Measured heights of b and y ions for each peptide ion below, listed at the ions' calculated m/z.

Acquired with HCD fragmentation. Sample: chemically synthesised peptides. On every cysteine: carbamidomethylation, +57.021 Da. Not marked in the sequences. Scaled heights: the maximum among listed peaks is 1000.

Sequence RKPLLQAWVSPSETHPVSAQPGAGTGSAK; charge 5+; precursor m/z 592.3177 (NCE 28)
* 147.113 21 y1
* 218.150 15 y2
* 232.129 9 y5++
* 260.640 3 y6++
* 285.203 10 b2
* 296.158 9 y7++
* 304.716 6 b5++
* 305.182 15 y3
* 331.871 9 b8+++
* 362.203 53 y4
* 368.745 25 b6++
* 373.196 1000 y9++
* 393.905 23 b10+++
* 404.264 64 b7++
* 463.251 45 y5
* 495.340 10 b4
* 497.303 256 b8++
* 520.273 280 y6
* 546.837 358 b9++
* 577.649 29 b15+++
* 590.353 266 b10++
* 591.310 170 y7
* 608.424 22 b5
* 610.000 5 b16+++
* 638.880 7 b11++
* 643.023 53 b17+++
* 648.331 271 y8
* 672.034 117 b18+++
* 682.396 7 b12++
* 695.713 159 b19+++
* 736.483 26 b6
* 738.399 105 b20+++
* 745.384 599 y9
* 746.917 10 b13++
* 797.441 10 b14++
* 807.520 45 b7
* 865.970 27 b15++
* 964.031 8 b17++
* 1043.066 33 b19++
* 1107.095 6 b20++
* 1179.700 28 b10

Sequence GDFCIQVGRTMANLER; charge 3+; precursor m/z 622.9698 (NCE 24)
* 173.056 46 b2
* 175.119 21 y1
* 304.162 6 y2
* 320.124 72 b3
* 417.246 7 y3
* 480.155 101 b4
* 495.761 49 y8++
* 517.248 42 b9++
* 524.272 429 y9++
* 531.289 50 y4
* 567.772 39 b10++
* 573.806 338 y10++
* 593.239 82 b5
* 602.326 175 y5
* 637.835 1000 y11++
* 668.810 7 b12++
* 694.377 908 y12++
* 721.297 35 b6
* 733.366 39 y6
* 774.393 720 y13++
* 820.366 38 b7
* 834.414 43 y7
* 847.927 276 y14++
* 1134.536 5 b10

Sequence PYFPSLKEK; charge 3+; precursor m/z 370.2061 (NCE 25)
* 147.113 192 y1
* 259.171 70 y4++
* 261.123 368 b2
* 276.155 113 y2
* 351.213 798 y6++
* 404.250 272 y3
* 408.192 381 b3
* 424.747 400 y7++
* 481.753 71 b8++
* 506.279 236 y8++
* 517.334 174 y4
* 592.277 90 b5
* 604.366 230 y5
* 701.419 1000 y6

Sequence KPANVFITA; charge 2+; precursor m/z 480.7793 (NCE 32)
* 191.103 1000 y2
* 226.155 30 b2
* 255.655 12 b5++
* 297.192 32 b3
* 304.187 21 y3
* 329.190 55 b6++
* 411.235 47 b4
* 436.255 79 b8++
* 510.303 539 b5
* 657.372 924 b6
* 770.456 866 b7
* 871.504 75 b8

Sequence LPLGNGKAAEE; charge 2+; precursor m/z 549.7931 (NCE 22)
* 148.060 92 y1
* 211.144 160 b2
* 277.103 46 y2
* 324.228 92 b3
* 348.140 16 y3
* 381.250 28 b4
* 419.177 12 y4
* 444.725 76 y9++
* 476.267 195 b10++
* 493.251 1000 y10++
* 495.293 39 b5
* 552.314 8 b6
* 604.294 47 y6
* 680.409 22 b7
* 718.337 64 y7
* 751.446 27 b8
* 775.358 226 y8
* 822.483 80 b9
* 888.442 247 y9
* 951.526 78 b10
* 985.495 60 y10

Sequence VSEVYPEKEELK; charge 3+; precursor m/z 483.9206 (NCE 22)
* 147.113 17 y1
* 187.108 109 b2
* 260.197 13 y2
* 316.150 34 b3
* 323.692 2 y5++
* 389.239 5 y3
* 415.219 9 b4
* 436.740 45 y7++
* 518.271 76 y8++
* 518.282 76 y4
* 567.806 84 y9++
* 578.282 4 b5
* 595.782 2 b10++
* 632.327 473 y10++
* 646.377 4 y5
* 652.324 2 b11++
* 675.843 1000 y11++
* 775.420 4 y6
* 872.472 57 y7
* 1035.536 12 y8
* 1134.604 3 y9

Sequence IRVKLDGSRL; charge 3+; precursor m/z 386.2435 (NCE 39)
* 132.102 28 y1
* 249.182 25 b4++
* 270.192 557 b2
* 288.203 80 y2
* 305.724 146 b5++
* 363.237 21 b6++
* 369.261 135 b3
* 375.235 72 y3
* 394.735 6 y7++
* 432.257 1000 y4
* 497.356 599 b4
* 522.320 25 y9++
* 547.283 664 y5
* 610.440 21 b5
* 660.367 104 y6
* 788.462 13 y7
* 887.531 7 y8

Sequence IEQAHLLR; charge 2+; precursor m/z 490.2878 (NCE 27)
* 175.119 156 y1
* 243.134 438 b2
* 269.677 54 y4++
* 288.203 134 y2
* 305.195 28 y5++
* 369.224 376 y6++
* 371.193 197 b3
* 401.287 211 y3
* 433.746 630 y7++
* 442.230 69 b4
* 538.346 494 y4
* 579.289 77 b5
* 609.383 586 y5
* 692.373 77 b6
* 737.442 1000 y6
* 805.457 64 b7
* 866.484 384 y7

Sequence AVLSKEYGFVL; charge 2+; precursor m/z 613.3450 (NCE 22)
* 132.102 119 y1
* 171.113 296 b2
* 231.170 490 y2
* 284.197 76 b3
* 371.229 50 b4
* 435.260 68 y4
* 498.263 259 b9++
* 528.292 222 y9++
* 547.798 279 b10++
* 598.324 47 y5
* 791.430 99 b7
* 848.451 102 b8
* 855.461 56 y7
* 942.493 275 y8
* 995.520 1000 b9
* 1055.577 521 y9
* 1094.588 232 b10

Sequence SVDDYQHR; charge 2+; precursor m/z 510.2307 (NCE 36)
* 175.119 332 y1
* 187.108 232 b2
* 302.135 21 b3
* 302.154 32 y4++
* 312.178 176 y2
* 359.667 38 y5++
* 417.180 78 y6++
* 440.236 157 y3
* 466.715 21 y7++
* 603.300 552 y4
* 718.327 346 y5
* 833.354 1000 y6
* 932.422 22 y7

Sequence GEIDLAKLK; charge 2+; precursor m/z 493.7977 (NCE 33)
* 147.113 136 y1
* 187.071 657 b2
* 260.197 171 y2
* 286.710 24 y5++
* 300.155 171 b3
* 344.224 39 y6++
* 388.292 206 y3
* 400.766 219 y7++
* 415.182 106 b4
* 459.329 368 y4
* 465.287 22 y8++
* 528.266 25 b5
* 572.413 443 y5
* 599.304 19 b6
* 687.440 1000 y6
* 727.398 4 b7
* 800.524 398 y7
* 840.483 23 b8

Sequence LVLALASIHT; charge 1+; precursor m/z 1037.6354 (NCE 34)
* 213.160 461 b2
* 257.124 1000 y2
* 326.244 590 b3
* 370.208 117 y3
* 397.281 899 b4
* 457.241 251 y4
* 510.365 291 b5
* 528.278 189 y5
* 581.402 175 b6
* 641.362 82 y6
* 668.434 144 b7
* 712.399 67 y7
* 825.483 44 y8
* 918.577 94 b9